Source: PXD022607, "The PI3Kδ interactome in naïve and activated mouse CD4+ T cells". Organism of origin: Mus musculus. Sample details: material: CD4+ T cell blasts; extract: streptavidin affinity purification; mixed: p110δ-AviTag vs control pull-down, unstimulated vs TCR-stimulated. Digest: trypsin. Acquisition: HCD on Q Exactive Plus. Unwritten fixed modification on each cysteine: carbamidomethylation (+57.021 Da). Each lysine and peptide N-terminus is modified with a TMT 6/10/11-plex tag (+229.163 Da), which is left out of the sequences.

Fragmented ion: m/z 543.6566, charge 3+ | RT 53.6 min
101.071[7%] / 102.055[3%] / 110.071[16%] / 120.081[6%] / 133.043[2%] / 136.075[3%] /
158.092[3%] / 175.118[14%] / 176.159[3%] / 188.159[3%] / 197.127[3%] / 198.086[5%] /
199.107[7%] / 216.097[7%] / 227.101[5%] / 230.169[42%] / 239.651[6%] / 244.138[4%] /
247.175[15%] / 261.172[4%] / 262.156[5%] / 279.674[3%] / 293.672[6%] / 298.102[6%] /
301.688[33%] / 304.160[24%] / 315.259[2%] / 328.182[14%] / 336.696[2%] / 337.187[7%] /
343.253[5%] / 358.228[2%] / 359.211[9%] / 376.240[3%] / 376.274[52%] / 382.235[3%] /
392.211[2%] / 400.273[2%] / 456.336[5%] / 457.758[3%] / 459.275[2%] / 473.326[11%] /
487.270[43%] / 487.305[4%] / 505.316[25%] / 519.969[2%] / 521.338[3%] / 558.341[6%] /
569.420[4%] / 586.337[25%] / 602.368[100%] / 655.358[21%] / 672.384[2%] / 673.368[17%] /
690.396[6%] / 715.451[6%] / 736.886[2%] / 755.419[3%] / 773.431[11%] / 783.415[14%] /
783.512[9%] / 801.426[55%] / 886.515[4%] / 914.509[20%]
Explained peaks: imm(Q) (101.071); imm(E) (102.055); internal SQ-H2O (198.086); internal PE-CO (199.107); internal SQ (216.097); internal PE (227.101); intact tag (230.169); y3++ (301.688); y4++ (358.228); b1 (359.211); y1 (376.274); a2 (459.275); b2 (487.270); y2-H2O (487.305); y2 (505.316); a3 (558.341); b3 (586.337); y3 (602.368); b4-H2O (655.358); b4 (673.368); y4 (715.451); a5 (773.431); b5-H2O (783.415); b5 (801.426); a6 (886.515); b6 (914.509)
Call: EQVSQLLPEK - 99%
Matched intensity: 71% | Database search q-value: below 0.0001 | Protein's organism: Mus musculus | Observed mass: 1627.948 Da